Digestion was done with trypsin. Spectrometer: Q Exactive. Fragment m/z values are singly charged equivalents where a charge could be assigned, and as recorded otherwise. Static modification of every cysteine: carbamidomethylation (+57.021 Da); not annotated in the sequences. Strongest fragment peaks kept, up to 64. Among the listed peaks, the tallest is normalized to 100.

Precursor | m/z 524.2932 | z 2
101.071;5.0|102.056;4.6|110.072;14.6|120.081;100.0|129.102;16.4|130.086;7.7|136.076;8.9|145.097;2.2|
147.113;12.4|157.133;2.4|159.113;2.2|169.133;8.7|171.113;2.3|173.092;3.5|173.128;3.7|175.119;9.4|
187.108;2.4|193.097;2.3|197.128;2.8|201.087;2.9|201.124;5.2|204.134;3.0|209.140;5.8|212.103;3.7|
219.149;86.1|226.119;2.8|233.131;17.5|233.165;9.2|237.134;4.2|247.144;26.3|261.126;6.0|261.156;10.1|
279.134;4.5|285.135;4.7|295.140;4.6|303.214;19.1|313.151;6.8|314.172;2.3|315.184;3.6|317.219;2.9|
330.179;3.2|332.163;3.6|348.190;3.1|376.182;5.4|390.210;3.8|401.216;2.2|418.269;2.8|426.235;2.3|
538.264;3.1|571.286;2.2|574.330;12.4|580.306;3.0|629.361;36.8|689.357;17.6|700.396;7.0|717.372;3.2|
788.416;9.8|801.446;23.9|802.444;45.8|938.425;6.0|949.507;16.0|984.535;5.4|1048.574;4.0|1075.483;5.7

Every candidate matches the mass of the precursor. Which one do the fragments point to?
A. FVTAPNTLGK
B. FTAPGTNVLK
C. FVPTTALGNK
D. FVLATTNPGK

A, FVTAPNTLGK. Matched b and y ions stand at 10 for A, 1 for B, 4 for C and 4 for D.

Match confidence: 99%
Peak labels:
- 120.081: imm. F
- 129.102: y1-H2O
- 130.086: y1-NH3
- 145.097: internal-TA-CO
- 147.113: y1
- 171.113: internal-LG
- 173.092: internal-TA
- 173.128: internal-VT-CO
- 187.108: y2-NH3
- 201.124: internal-VT
- 204.134: y2
- 212.103: internal-PN
- 219.149: a2
- 247.144: b2
- 295.140: internal-PNT-H2O
- 313.151: internal-PNT
- 315.184: y6²⁺
- 317.219: y3
- 330.179: b3-H2O
- 348.190: b3
- 401.216: b4-H2O
- 418.269: y4
- 426.235: internal-PNTL
- 629.361: y6
- 700.396: y7
- 801.446: y8